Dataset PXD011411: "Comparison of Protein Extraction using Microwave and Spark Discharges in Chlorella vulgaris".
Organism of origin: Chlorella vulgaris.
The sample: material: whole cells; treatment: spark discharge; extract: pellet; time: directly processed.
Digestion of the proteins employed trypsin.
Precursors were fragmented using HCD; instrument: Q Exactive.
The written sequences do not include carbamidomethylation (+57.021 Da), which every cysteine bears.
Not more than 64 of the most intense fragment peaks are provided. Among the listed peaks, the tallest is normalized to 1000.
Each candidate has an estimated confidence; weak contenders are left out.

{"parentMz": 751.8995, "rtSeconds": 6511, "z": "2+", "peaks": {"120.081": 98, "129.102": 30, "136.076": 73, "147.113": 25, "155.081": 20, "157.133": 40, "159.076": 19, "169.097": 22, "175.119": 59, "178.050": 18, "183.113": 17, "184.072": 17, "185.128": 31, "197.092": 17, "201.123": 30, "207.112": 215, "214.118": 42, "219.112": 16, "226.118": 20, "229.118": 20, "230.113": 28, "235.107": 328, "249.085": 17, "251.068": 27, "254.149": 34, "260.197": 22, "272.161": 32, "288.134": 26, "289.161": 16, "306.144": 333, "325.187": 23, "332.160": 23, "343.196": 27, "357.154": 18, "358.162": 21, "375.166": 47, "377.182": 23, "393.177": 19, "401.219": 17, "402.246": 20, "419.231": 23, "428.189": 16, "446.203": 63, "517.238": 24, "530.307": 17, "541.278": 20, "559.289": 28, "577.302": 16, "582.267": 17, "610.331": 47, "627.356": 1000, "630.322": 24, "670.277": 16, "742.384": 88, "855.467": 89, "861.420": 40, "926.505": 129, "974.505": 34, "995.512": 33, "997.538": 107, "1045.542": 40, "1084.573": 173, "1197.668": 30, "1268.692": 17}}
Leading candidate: SFALSAALDPGALNR (0.99)
PTMs: none
Precursor error: -3.0 ppm
Explained intensity: 80%
Bond coverage: 12 of 14
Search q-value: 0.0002
Source protein: Uncharacterized protein (D9Q98_000265, A0A9D4TXW2)
Location: 201-215
Matched peaks:
175.119 y1
289.161 y2
402.246 y3
530.307 y5
627.356 y6
742.384 y7
855.467 y8
926.505 y9
997.538 y10
1084.573 y11
1197.668 y12
1268.692 y13
235.107 b2
306.144 b3
419.231 b4
577.302 b6
610.331 y6-NH3
288.134 b3-H2O
401.219 b4-H2O
559.289 b6-H2O
630.322 b7-H2O
207.112 a2
155.081 internal PG
157.133 internal AL-CO
159.076 internal SA
183.113 internal LS-H2O
185.128 internal AL
201.123 internal LS
219.112 internal FA
226.118 internal PGA
229.118 internal LD
230.113 internal SAA
254.149 internal ALS-H2O
272.161 internal ALS
343.196 internal ALSA
120.081 imm(F)